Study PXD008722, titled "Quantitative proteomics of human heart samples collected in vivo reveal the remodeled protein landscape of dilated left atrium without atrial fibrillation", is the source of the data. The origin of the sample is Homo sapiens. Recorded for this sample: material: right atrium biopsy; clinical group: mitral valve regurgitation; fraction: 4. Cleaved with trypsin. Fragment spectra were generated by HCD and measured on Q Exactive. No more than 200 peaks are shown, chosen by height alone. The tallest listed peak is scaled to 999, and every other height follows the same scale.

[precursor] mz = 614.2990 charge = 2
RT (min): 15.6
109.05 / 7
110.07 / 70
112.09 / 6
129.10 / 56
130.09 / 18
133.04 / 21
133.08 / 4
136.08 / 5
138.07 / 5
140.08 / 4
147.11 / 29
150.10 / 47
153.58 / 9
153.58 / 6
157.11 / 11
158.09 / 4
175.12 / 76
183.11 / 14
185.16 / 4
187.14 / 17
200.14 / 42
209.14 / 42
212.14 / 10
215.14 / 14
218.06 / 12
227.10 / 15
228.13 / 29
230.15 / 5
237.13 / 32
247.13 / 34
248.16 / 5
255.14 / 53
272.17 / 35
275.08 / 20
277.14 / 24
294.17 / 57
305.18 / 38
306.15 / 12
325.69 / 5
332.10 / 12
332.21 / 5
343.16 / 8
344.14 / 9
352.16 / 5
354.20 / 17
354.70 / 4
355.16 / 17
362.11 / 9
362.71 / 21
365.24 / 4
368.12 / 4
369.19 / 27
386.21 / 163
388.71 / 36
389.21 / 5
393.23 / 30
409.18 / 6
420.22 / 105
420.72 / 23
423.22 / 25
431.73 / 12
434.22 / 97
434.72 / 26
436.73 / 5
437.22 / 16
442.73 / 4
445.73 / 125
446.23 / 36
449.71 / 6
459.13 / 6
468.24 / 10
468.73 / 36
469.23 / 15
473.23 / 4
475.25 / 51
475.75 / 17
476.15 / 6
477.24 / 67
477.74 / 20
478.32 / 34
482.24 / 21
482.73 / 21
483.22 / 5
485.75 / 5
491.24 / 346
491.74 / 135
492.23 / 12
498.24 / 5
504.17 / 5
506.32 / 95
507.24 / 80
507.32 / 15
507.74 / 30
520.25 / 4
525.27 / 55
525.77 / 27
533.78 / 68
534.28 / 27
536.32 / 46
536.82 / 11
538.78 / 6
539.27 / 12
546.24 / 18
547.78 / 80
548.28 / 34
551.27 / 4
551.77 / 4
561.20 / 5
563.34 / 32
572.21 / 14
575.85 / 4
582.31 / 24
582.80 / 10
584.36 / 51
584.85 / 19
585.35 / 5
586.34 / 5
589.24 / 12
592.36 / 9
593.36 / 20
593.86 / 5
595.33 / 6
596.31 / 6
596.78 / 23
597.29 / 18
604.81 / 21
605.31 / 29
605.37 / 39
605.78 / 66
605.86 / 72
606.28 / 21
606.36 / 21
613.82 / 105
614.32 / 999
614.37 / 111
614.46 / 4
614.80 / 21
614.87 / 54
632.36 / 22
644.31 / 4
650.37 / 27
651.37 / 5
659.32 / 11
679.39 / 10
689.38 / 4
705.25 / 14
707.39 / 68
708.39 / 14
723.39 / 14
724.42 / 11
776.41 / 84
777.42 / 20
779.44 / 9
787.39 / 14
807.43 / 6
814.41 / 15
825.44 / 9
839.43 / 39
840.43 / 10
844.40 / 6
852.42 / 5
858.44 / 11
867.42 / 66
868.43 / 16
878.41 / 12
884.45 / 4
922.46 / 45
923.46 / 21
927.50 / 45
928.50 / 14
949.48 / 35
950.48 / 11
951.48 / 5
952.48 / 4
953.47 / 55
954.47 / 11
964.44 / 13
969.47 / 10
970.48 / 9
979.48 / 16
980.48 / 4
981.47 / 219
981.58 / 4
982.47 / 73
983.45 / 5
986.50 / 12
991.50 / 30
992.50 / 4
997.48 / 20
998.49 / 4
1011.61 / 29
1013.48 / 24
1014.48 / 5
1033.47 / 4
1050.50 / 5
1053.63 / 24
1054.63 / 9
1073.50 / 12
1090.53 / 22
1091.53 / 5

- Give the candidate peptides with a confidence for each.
  - HRVIGSGC(cam)NLD: near certain

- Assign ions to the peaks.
  - 110.07: imm. H
- 112.09: imm. R-NH3
- 133.04: imm. C(cam)
- 247.13: y2+
- 277.14: b2-NH3+
- 294.17: b2+
- 325.69: b6++
- 332.10: int GC(cam)N
- 343.16: y3-H2O+
- 344.14: y3-NH3+
- 354.20: b7++
- 354.70: b7++ M+1
- 362.11: int GSGC(cam)
- 365.24: a3+
- 393.23: b3+
- 434.22: b8++
- 434.72: b8++ M+1
- 478.32: a4+
- 482.24: b9-H2O++
- 482.73: b9-NH3++
- 483.22: b9-NH3++ M+1
- 491.24: b9++
- 491.74: b9++ M+1
- 504.17: y4-NH3+
- 506.32: b4+
- 507.32: b4+ M+1
- 538.78: b10-H2O++
- 539.27: b10-NH3++
- 547.78: b10++
- 548.28: b10++ M+1
- 561.20: y5-NH3+
- 563.34: b5+
- 605.78: precursor-NH3++
- 606.28: precursor-NH3++ M+1
- 632.36: b6-H2O+
- 650.37: b6+
- 651.37: b6+ M+1
- 679.39: a7+
- 689.38: b7-H2O+
- 705.25: y7-NH3+
- 707.39: b7+
- 708.39: b7+ M+1
- 839.43: a8+
- 840.43: a8+ M+1
- 867.42: b8+
- 868.43: b8+ M+1
- 953.47: a9+
- 954.47: a9+ M+1
- 964.44: b9-NH3+
- 981.47: b9+
- 982.47: b9+ M+1
- 1073.50: y10-NH3+
- 1090.53: y10+
- 1091.53: y10+ M+1

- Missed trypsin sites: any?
  n = 1; after R2.

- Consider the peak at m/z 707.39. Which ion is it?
  m/z 707.39 = b7+; the first 7 residues (HRVIGSG), charge 1+.